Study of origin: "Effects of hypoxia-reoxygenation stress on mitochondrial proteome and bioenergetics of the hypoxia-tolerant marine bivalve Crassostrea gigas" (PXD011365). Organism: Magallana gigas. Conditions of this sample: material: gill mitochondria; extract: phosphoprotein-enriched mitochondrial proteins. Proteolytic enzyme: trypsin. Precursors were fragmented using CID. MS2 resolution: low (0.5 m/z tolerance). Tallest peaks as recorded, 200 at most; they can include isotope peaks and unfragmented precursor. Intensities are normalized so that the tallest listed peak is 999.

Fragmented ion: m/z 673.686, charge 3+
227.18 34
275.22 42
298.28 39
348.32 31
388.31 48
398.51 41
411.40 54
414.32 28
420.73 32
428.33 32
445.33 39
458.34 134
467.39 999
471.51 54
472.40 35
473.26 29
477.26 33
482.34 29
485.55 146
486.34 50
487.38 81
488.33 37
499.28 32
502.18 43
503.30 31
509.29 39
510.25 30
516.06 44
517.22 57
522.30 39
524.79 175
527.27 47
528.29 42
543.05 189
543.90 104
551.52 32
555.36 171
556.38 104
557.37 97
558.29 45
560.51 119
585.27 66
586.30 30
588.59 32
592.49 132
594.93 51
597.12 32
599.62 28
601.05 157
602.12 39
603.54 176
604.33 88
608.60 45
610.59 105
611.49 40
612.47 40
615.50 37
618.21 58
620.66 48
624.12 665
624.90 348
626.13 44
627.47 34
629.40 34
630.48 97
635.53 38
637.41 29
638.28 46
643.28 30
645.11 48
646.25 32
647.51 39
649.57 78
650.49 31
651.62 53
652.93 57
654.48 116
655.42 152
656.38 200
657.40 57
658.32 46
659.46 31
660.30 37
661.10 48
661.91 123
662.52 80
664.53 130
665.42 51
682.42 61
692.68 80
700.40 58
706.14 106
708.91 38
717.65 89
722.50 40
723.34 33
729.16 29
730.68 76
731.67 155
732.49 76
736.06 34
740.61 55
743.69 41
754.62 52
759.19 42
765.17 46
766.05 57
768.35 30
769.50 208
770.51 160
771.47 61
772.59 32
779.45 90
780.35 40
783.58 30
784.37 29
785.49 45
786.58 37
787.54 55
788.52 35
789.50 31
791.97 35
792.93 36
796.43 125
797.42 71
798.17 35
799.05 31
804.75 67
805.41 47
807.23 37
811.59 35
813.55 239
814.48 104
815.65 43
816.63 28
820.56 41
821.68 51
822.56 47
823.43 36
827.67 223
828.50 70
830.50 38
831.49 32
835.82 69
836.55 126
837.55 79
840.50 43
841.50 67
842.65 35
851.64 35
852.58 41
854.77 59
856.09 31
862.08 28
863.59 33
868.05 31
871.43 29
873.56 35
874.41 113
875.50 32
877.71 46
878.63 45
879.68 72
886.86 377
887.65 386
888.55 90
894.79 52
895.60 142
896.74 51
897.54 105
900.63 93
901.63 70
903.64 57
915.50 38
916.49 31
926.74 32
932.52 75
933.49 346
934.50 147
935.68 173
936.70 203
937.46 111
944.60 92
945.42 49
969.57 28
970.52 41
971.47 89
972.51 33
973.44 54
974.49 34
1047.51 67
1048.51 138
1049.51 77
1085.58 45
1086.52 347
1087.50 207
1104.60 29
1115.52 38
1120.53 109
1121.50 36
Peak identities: 522.30 y4, 779.45 y7, 836.55 y8, 933.49 y9, 467.39 y9++, 1048.51 y10, 524.79 y10++, 560.51 y11++, 227.18 b2, 298.28 b3, 700.40 b6, 813.55 b7, 900.63 b8, 971.47 b9, 1086.52 b10, 592.49 b11++, 692.68 b14++, 887.65 b17++, 780.35 y7 M+1, 814.48 b7 M+1, 837.55 y8 M+1, 934.50 y9 M+1, 972.51 b9 M+1, 1049.51 y10 M+1, 1087.50 b10 M+1
Peptide call: LLAIC(+71.04)DISADPGGSIEFVK (prob. 0.85)
Backbone bonds with an ion: 12 of 18 | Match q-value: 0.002 | Measured neutral mass: 2018.036 Da